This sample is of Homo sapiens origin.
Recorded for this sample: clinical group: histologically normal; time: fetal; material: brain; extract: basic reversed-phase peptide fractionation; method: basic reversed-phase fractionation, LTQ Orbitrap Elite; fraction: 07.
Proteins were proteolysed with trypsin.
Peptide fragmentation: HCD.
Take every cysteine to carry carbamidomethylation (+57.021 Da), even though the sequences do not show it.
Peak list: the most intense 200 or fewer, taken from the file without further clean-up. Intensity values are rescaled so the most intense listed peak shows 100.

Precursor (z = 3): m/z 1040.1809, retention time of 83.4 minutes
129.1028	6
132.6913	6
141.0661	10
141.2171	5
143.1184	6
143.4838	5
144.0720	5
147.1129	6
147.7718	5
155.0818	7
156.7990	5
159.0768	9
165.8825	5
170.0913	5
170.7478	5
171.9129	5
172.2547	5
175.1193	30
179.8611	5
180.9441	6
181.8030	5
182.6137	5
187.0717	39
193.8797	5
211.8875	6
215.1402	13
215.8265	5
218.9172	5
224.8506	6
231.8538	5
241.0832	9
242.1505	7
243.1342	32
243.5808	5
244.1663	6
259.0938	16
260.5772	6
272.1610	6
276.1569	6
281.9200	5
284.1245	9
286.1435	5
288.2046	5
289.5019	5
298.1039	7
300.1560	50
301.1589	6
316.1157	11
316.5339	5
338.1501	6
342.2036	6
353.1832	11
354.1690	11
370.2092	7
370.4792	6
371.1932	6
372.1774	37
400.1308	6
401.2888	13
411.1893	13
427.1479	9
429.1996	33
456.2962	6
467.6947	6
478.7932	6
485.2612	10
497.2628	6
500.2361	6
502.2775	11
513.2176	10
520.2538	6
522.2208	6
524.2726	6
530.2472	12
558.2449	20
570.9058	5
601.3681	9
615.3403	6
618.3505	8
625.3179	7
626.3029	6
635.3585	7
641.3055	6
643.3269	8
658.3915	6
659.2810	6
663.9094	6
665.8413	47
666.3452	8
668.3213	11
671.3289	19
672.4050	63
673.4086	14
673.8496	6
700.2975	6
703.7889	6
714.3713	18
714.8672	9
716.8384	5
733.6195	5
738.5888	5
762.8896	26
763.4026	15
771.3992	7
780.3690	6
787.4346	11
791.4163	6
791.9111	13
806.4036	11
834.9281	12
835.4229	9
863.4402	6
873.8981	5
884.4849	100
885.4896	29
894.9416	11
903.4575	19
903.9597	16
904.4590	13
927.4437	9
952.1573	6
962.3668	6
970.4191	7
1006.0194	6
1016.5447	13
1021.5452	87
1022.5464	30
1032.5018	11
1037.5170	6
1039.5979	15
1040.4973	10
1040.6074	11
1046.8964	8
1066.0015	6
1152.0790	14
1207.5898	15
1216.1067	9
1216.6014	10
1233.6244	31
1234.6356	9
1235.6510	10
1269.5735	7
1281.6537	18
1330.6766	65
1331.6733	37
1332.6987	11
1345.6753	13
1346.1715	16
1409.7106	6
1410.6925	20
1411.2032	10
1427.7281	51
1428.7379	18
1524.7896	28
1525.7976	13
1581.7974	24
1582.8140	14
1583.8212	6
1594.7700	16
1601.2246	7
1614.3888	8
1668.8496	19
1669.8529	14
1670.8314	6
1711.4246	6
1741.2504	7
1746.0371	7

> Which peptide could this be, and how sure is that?
GEIEELQQCLLHSGPPPPDHPDAAEILR
Estimated probability: 99%
Alternative assignments: none

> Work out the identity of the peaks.
884.4849: y8, 1021.5452: y9, 1330.6766: y12, 672.4050: y6, 1427.7281: y13, 300.1560: b3, 665.8413: y12++, 187.0717: b2, 1331.6733: y12 iso1, 372.1774: int. EIE, 429.1996: b4, 243.1342: int. EI, 1233.6244: y11, 1022.5464: y9 iso1, 175.1193: y1, 885.4896: y8 iso1, 1524.7896: y14, 762.8896: y14++, 1581.7974: y15, 558.2449: b5, 1410.6925: y13-NH3, 903.4575: y17++, 1668.8496: y16, 671.3289: b6, 714.3713: y13++, 1428.7379: y13 iso1, 259.0938: int. EE, 1594.7700: b14, 1346.1715: y24++ iso1, 903.9597: y17++ iso1, 1582.8140: y15 iso1, 1152.0790: y21-NH3++, 1669.8529: y16 iso1, 673.4086: y6 iso1, 904.4590: y17++ iso2, 411.1893: b4-H2O, 1525.7976: y14 iso1, 401.2888: y3, 1345.6753: y24++, 215.1402: int. EI-CO, 1016.5447: y19++, 834.9281: y16++, 530.2472: a5, 787.4346: y7, 353.1832: int. ELQ-H2O, 502.2775: y9-H2O++, 354.1690: int. EIE-H2O, 894.9416: b16++, 1216.6014: y22-NH3++ iso1, 485.2612: int. IEEL, 1216.1067: y22-NH3++, 159.0768: a2, 601.3681: y5, 284.1245: int. PDA, 1234.6356: y11 iso1, 241.0832: int. EE-H2O, 835.4229: y16++ iso1, 927.4437: b8, 714.8672: y13++ iso1, 666.3452: y12++ iso1, 643.3269: a6, 155.0818: int. GP, 370.2092: int. LQQ, 242.1505: int. LQ, 500.2361: int. EELQ, 272.1610: a3, 371.1932: int. ELQ, 1409.7106: y13-H2O, 1583.8212: y15 iso2, 641.3055: int. PPPPDH, 301.1589: b3 iso1, 791.4163: y15++, 659.2810: int. PPDHPD, 288.2046: y2

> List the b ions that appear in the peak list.
b2, b3, b4, b5, b6, b8, b14 and b16.